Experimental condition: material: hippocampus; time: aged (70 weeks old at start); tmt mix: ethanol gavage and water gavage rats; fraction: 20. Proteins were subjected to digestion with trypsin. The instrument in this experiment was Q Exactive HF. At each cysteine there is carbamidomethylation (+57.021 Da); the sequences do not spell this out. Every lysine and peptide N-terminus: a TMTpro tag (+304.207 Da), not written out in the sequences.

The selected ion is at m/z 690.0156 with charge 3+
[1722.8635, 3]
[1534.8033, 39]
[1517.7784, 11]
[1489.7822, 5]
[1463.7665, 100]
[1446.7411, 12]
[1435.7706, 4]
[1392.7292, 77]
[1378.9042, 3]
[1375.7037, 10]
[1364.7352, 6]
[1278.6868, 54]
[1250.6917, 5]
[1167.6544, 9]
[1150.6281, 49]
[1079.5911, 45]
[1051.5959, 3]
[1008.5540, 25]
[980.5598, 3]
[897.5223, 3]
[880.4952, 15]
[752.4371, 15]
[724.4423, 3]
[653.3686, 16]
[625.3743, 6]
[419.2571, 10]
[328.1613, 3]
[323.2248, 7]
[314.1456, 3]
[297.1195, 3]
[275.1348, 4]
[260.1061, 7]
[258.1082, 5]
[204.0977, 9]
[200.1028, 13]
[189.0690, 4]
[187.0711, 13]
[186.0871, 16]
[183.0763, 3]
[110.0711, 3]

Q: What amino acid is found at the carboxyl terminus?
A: Glycine (G).

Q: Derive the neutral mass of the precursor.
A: In daltons, 2067.025, from (m/z − 1.00728) × 3.

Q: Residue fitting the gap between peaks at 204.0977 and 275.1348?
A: They sit 71.0371 apart, and that matches alanine (A) (residue mass 71.0371).

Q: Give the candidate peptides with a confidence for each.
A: NPHVQQAAQNAAMGAAQG (0.99)

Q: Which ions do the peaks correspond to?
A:
110.0711,H immonium
186.0871,y2-H2O
187.0711,y2-NH3
189.0690,int MG
200.1028,int QA
204.0977,y2
258.1082,y3-NH3
260.1061,int AMG
275.1348,y3
314.1456,int AQN
328.1613,y4-H2O
419.2571,b1
625.3743,a3
653.3686,b3
724.4423,a4
752.4371,b4
880.4952,b5
980.5598,a6
1008.5540,b6
1051.5959,a7
1079.5911,b7
1150.6281,b8
1250.6917,a9
1278.6868,b9
1364.7352,a10
1375.7037,b10-NH3
1392.7292,b10
1435.7706,a11
1446.7411,b11-NH3
1463.7665,b11
1517.7784,b12-NH3
1534.8033,b12
1722.8635,b14

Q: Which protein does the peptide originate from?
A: Secretory carrier-associated membrane protein 5 (Scamp5, Q9JKE3), residues 197 to 214.

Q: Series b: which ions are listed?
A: b1, b3, b4, b5, b6, b7, b8, b9, b10, b11, b12 and b14.

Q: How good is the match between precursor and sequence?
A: Error in ppm: +0.4 (calculated m/z 690.0153).